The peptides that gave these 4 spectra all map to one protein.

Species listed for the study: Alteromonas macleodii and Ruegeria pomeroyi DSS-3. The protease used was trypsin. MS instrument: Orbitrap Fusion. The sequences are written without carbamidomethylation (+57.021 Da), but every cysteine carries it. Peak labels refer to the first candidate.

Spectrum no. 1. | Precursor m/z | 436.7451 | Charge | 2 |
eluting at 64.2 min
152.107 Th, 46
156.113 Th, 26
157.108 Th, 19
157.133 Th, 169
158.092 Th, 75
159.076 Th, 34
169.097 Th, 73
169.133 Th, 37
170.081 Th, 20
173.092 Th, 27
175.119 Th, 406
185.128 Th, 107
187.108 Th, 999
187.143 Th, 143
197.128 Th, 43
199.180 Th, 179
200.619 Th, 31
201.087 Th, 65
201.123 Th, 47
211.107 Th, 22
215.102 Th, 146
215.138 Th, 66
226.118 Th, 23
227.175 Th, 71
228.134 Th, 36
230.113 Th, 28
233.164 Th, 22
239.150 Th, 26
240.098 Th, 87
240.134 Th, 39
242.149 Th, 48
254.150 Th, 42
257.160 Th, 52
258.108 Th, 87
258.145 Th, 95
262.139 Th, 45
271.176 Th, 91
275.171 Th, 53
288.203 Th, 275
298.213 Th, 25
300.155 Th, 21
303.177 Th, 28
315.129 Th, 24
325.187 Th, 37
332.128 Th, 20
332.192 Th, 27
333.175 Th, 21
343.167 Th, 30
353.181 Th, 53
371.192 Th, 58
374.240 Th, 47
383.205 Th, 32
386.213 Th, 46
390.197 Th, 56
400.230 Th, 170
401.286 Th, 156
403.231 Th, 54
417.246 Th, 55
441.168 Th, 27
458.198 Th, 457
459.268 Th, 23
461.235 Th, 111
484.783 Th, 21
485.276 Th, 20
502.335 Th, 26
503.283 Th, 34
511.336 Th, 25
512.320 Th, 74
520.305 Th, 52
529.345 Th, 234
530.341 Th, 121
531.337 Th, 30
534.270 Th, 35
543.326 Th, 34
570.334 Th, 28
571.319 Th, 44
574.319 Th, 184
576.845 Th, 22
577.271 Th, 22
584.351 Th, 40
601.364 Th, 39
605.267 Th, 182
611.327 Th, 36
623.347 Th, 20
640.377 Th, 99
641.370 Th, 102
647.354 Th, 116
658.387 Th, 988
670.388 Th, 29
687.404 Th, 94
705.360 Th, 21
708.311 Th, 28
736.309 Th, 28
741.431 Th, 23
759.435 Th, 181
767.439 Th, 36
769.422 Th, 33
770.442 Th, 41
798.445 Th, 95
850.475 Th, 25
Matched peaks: 157.108 -> y(1)-H2O | 158.092 -> y(1)-NH3 | 175.119 -> y(1) | 187.108 -> a(2) | 199.180 -> internal II-CO | 215.102 -> b(2) | 227.175 -> internal II | 230.113 -> internal EQ-CO | 240.098 -> internal EQ-H2O | 242.149 -> internal QI | 258.108 -> internal EQ | 271.176 -> y(2)-NH3 | 288.203 -> y(2) | 353.181 -> internal EQI-H2O | 371.192 -> internal EQI | 401.286 -> y(3) | 511.336 -> y(4)-H2O | 512.320 -> y(4)-NH3 | 529.345 -> y(4) | 640.377 -> y(5)-H2O | 658.387 -> y(5)
Sequences that fit:
1. DVEQIIR	99%
Looks chimeric with: VRDSIVAGIPAGR (3+, m/z 437.59): 303.177 -> y(3) | 400.230 -> y(4) | 570.334 -> y(6) | 571.319 -> b(5) | 641.370 -> y(7) | 670.388 -> b(6) | 798.445 -> b(8)

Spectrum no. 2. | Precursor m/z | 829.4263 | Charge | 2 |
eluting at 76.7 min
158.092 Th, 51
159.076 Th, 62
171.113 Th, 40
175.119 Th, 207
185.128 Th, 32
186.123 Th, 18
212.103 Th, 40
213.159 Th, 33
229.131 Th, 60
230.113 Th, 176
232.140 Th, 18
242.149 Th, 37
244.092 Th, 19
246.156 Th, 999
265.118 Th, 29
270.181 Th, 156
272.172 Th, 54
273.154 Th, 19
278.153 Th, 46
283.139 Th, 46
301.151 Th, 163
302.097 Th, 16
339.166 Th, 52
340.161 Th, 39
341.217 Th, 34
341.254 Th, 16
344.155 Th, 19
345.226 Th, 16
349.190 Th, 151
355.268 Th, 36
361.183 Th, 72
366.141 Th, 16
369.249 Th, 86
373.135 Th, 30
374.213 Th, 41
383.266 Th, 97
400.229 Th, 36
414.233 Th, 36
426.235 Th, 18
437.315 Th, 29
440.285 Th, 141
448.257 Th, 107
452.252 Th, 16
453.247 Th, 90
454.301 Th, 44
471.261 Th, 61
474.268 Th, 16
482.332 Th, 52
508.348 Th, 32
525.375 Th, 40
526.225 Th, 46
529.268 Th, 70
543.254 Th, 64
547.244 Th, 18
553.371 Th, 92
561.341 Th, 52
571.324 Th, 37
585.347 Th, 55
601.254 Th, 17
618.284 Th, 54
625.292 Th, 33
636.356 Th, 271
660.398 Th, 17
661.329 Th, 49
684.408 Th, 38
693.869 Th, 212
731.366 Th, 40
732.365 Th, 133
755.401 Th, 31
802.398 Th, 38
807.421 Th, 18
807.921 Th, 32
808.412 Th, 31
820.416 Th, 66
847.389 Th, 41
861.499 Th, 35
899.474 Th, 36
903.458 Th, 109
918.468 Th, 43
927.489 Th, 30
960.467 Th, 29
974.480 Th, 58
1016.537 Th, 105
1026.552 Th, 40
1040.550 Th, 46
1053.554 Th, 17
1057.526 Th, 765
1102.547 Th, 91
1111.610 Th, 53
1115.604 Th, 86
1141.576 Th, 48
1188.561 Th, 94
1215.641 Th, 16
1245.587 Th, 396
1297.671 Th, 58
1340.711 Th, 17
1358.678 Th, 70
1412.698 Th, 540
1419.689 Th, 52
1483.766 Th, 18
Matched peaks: 158.092 -> y(1)-NH3 | 175.119 -> y(1) | 185.128 -> internal AI | 213.159 -> internal VI | 229.131 -> y(2)-NH3 | 242.149 -> internal IAG | 246.156 -> y(2) | 302.097 -> internal GED | 344.155 -> y(3)-NH3 | 361.183 -> y(3) | 373.135 -> internal AGED | 526.225 -> b(5)-NH3 | 543.254 -> b(5) | 547.244 -> y(5) | 601.254 -> y(6)-NH3 | 618.284 -> y(6) | 625.292 -> b(6)-NH3 | 636.356 -> y(12)++ | 693.869 -> y(13)++ | 731.366 -> y(7) | 755.401 -> b(7) | 802.398 -> y(8) | 820.416 -> p-H2O++ | 903.458 -> y(9) | 927.489 -> b(9) | 1016.537 -> y(10) | 1111.610 -> b(11) | 1115.604 -> y(11) | 1297.671 -> b(13) | 1412.698 -> b(14)
Sequences that fit:
1. AAEDRVITAIAGEDAR	99%
Looks chimeric with: SAAALGMPLDQTEAQR (2+, m/z 829.91): 159.076 -> b(2) | 230.113 -> b(3) | 301.151 -> b(4) | 374.213 -> y(3) | 414.233 -> b(5) | 732.365 -> y(6) | 847.389 -> y(7) | 960.467 -> y(8) | 1057.526 -> y(9) | 1188.561 -> y(10) | 1245.587 -> y(11) | 1358.678 -> y(12)

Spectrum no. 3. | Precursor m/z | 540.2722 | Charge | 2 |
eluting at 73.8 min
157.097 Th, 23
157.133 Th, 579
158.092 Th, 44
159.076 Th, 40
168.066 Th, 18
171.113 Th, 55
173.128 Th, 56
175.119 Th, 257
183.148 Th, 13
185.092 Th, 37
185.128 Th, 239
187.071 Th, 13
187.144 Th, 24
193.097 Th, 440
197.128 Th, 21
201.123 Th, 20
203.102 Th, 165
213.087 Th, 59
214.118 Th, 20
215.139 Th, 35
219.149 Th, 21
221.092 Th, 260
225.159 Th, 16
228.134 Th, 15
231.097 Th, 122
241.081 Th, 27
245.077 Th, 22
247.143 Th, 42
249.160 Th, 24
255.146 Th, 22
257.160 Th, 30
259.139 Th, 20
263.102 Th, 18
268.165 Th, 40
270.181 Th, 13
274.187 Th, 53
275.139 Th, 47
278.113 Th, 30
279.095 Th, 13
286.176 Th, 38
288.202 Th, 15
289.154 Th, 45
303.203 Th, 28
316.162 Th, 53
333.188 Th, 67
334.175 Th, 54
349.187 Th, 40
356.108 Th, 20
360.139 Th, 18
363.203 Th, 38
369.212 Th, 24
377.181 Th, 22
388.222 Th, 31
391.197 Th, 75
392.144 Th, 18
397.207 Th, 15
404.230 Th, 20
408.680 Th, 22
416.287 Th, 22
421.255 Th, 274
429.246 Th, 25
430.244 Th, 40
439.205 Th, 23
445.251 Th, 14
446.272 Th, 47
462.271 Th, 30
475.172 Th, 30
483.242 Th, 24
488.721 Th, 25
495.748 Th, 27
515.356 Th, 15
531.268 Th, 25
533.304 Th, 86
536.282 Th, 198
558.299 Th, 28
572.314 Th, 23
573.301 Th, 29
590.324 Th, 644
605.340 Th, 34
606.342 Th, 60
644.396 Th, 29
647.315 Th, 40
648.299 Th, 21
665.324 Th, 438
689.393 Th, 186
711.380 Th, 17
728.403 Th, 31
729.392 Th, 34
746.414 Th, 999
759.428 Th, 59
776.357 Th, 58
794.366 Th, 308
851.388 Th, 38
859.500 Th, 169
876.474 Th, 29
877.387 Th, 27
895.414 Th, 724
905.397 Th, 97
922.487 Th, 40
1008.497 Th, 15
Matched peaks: 157.133 -> a(2) | 158.092 -> y(1)-NH3 | 175.119 -> y(1) | 185.128 -> b(2) | 257.160 -> y(2)-NH3 | 268.165 -> b(3)-H2O | 274.187 -> y(2) | 286.176 -> b(3) | 360.139 -> internal TEE | 392.144 -> internal EDF | 397.207 -> b(4)-H2O | 404.230 -> y(3)-NH3 | 421.255 -> y(3) | 439.205 -> y(7)-H2O++ | 495.748 -> y(8)-H2O++ | 531.268 -> p-H2O++ | 536.282 -> y(4) | 647.315 -> y(5)-H2O | 648.299 -> y(5)-NH3 | 665.324 -> y(5) | 776.357 -> y(6)-H2O | 794.366 -> y(6) | 895.414 -> y(7) | 1008.497 -> y(8)
Sequences that fit:
1. ALTEEDFVR	99%
Looks chimeric with: GYIGVGSLGTR (2+, m/z 540.30): 221.092 -> b(2) | 333.188 -> y(3) | 334.175 -> b(3) | 391.197 -> b(4) | 446.272 -> y(4) | 533.304 -> y(5) | 590.324 -> y(6) | 689.393 -> y(7) | 746.414 -> y(8) | 859.500 -> y(9)

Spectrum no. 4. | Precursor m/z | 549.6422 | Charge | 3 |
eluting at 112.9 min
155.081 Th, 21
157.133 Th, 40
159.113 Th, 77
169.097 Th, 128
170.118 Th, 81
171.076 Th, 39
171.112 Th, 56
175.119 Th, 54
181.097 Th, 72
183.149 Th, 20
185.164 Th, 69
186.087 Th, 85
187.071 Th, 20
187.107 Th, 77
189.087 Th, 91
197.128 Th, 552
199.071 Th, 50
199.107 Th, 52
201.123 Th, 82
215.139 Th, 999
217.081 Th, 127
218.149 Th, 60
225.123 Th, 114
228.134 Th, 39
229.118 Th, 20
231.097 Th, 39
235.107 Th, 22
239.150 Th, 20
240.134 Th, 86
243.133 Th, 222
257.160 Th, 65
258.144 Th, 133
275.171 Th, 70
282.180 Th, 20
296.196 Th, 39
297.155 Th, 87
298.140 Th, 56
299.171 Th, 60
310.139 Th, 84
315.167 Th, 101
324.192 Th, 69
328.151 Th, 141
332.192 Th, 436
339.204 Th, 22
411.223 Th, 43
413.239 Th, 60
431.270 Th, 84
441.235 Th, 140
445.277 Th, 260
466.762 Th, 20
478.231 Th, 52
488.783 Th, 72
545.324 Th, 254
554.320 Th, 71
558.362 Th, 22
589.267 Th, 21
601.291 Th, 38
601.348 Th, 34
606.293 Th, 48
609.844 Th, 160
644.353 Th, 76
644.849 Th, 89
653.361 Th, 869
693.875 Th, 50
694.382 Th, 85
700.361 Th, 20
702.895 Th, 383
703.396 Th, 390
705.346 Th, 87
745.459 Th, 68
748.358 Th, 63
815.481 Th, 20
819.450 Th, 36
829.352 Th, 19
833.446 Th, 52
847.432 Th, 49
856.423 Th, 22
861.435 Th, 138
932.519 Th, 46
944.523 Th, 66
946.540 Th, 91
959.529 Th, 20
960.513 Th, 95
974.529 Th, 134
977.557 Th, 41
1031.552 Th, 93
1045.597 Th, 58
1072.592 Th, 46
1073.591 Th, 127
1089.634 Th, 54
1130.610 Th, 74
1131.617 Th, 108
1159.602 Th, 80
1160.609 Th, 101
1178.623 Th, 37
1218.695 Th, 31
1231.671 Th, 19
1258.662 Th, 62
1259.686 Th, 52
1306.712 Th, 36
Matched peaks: 159.113 -> internal VS-CO | 169.097 -> internal VS-H2O | 171.112 -> internal IG | 186.087 -> internal GQ | 187.107 -> internal VS | 189.087 -> internal SE-CO | 199.071 -> internal SE-H2O | 201.123 -> internal LD-CO | 215.139 -> a(2) | 217.081 -> internal SE | 225.123 -> b(2)-H2O | 229.118 -> internal LD | 243.133 -> b(2) | 257.160 -> y(2)-H2O | 258.144 -> y(2)-NH3 | 275.171 -> y(2) | 299.171 -> internal IGQ | 315.167 -> y(3)-NH3 | 324.192 -> b(3)-H2O | 332.192 -> y(3) | 411.223 -> b(4)-H2O | 431.270 -> y(7)++ | 445.277 -> y(4) | 488.783 -> y(8)++ | 545.324 -> y(9)++ | 558.362 -> y(5) | 609.844 -> y(10)++ | 644.353 -> y(11)-H2O++ | 644.849 -> y(11)-NH3++ | 653.361 -> y(11)++ | 694.382 -> y(12)-NH3++ | 702.895 -> y(12)++ | 703.396 -> y(12)++ 13C | 959.529 -> y(8)-NH3 | 1089.634 -> y(9)
Sequences that fit:
1. EIVSELDRFIIGQK	99%

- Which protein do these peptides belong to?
  ATP-dependent protease ATPase subunit HslU (hslU, Q5LLP0, Ruegeria pomeroyi).

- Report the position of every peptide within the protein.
  EIVSELDRFIIGQK (8-21), DVEQIIR (95-101), AAEDRVITAIAGEDAR (126-141), ALTEEDFVR (326-334).

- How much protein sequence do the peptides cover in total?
  11%, that is 46 of 435 residues.